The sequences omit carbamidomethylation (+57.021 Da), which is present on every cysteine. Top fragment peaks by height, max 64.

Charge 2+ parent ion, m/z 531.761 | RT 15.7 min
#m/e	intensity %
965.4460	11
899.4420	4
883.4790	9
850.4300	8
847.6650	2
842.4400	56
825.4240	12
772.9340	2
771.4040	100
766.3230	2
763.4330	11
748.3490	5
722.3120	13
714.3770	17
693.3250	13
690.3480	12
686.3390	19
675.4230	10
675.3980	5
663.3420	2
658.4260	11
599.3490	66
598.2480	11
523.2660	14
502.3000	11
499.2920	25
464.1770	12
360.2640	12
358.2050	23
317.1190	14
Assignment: GYAGDPLVDR
Estimated probability: 0.99
Other contenders: n/a
Calculated mass: 1061.5142 Da
Explained intensity: 53%
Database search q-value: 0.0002
Neutral mass: 1061.507 Da
Ion assignments: b5 = 464.1770; y4 = 502.3000; y5 = 599.3490; y6 = 714.3770; y7 = 771.4040; y8-NH3 = 825.4240; y8 = 842.4400

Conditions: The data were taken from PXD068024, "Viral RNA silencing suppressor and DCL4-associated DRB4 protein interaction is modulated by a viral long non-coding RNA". Sample organism: Nicotiana benthamiana. The proteins were cleaved with trypsin.